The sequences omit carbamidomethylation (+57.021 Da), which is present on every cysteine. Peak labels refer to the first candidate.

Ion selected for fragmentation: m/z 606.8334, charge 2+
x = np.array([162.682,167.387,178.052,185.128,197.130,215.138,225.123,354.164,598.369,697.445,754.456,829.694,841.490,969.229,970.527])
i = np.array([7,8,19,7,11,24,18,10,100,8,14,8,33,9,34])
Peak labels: 598.369 y5; 697.445 y6; 754.456 y7; 841.490 y8; 970.527 y9; 225.123 b2-H2O; 354.164 b3-H2O; 215.138 a2; 197.130 internal-VP
Call: ELESGVPVNLR
Confidence: 99%
Elemental formula: C52H89N15O18
Theoretical neutral mass: 1211.6510 Da
Precursor mass error: +1.0 ppm
Explained intensity: 82%
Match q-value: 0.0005
Source protein: Thioredoxin-like protein TXL (Txl, Q7KMR7)
Residues: 222-232
Measured neutral mass: 1211.652 Da

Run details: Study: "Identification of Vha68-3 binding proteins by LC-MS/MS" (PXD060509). Species: Drosophila melanogaster. Recorded for this sample: strain: S2 cell line; material: cells; extract: anti-HA immunoprecipitate, in-gel digest. The digest was prepared with trypsin. The experiment used Orbitrap Fusion Lumos as its mass spectrometer. Charge deconvolution was applied to those fragments whose charge was readable.